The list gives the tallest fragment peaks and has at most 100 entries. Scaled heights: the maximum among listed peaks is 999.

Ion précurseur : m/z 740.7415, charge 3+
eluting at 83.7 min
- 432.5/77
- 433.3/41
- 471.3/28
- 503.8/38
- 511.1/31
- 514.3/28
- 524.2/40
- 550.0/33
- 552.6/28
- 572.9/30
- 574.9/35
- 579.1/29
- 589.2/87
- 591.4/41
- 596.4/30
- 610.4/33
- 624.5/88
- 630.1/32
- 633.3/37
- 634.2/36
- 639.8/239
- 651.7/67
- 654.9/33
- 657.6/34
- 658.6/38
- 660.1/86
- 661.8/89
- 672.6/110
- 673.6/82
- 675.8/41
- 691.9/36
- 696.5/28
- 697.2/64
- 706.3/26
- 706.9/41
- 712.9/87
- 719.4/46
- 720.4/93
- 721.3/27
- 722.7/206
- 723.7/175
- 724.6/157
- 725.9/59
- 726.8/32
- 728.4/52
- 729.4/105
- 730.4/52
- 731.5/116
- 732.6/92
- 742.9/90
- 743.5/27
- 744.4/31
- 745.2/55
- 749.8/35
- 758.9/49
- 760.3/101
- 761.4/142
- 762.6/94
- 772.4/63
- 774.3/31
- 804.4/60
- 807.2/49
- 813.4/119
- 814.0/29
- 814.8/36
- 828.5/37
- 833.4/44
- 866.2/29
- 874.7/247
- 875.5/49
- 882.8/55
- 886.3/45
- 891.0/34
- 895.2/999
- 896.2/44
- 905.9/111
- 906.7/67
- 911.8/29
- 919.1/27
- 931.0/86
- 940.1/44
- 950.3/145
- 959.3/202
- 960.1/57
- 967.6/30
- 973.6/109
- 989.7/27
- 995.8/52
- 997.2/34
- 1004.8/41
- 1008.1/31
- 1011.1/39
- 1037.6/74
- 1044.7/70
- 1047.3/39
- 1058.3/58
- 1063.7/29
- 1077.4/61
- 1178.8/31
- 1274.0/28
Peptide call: GFVKYEPQGAVAVITIDREK
Assignment confidence: 0.99
Mods: none
Elemental formula: C101H162N26O30
Precursor mass error: +3.4 ppm
Matched intensity: 34%
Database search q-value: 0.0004
Protein's organism: Eubacterium maltosivorans
Observed mass: 2219.203 Da
Fragment ions:
589.2 b11++
624.5 b12++
639.8 y17+++
761.4 y6+
813.4 y15++
874.7 y7+
875.5 y7+ iso1
895.2 y16++ or b17++
950.3 y17-H2O++
959.3 y17++
973.6 y8+
1044.7 y9+

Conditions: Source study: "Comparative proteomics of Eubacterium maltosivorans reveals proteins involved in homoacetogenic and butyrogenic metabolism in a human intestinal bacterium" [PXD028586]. The specimen is from Eubacterium maltosivorans. Eubacterium maltosivorans, a human intestinal acetogen, was grown on lactate plus acetate, on H2/CO2, or on glucose to find proteins involved in lactate use and in the Wood-Ljungdahl pathway. Cell proteomes from each growth condition (three biological replicates each) were compared. Experimental condition: material: cells; time: late exponential phase. Digested with trypsin. For these measurements the instrument was LTQ Orbitrap and fragmentation was done by CID. Fragment tolerance: 0.5 m/z.